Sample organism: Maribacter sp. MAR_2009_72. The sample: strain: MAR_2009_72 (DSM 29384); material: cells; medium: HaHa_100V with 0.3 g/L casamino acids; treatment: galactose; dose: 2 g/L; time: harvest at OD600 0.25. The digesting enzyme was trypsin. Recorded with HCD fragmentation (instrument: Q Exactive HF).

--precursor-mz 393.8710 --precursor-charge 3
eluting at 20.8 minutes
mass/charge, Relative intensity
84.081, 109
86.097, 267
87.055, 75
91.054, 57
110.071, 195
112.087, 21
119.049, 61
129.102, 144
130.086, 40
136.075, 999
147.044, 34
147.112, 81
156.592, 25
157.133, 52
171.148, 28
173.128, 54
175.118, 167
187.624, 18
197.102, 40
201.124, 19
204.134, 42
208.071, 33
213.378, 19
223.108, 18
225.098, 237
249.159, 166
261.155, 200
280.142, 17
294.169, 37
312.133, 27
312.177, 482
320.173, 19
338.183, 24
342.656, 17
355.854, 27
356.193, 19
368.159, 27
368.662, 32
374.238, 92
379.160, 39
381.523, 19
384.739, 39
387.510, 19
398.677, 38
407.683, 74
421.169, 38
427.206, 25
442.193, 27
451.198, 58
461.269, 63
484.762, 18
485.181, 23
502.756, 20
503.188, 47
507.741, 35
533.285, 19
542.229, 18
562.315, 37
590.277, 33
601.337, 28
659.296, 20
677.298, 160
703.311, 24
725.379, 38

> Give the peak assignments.
| m/z | ion |
|---|---|
| 147.112 | y1 |
| 204.134 | y2 |
| 261.155 | y3 |
| 374.238 | y4 |
| 187.624 | y4²⁺ |
| 461.269 | y5 |
| 562.315 | y6 |
| 725.379 | y7 |
| 484.762 | y9²⁺ |
| 533.285 | y10²⁺ |
| 355.854 | y10³⁺ |
| 129.102 | y1-H2O |
| 130.086 | y1-NH3 |
| 87.055 | a1 |
| 84.081 | imm K-NH3 |
| 86.097 | imm L/I |
| 136.075 | imm Y |

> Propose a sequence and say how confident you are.
NPDKYTSLGGK - 99%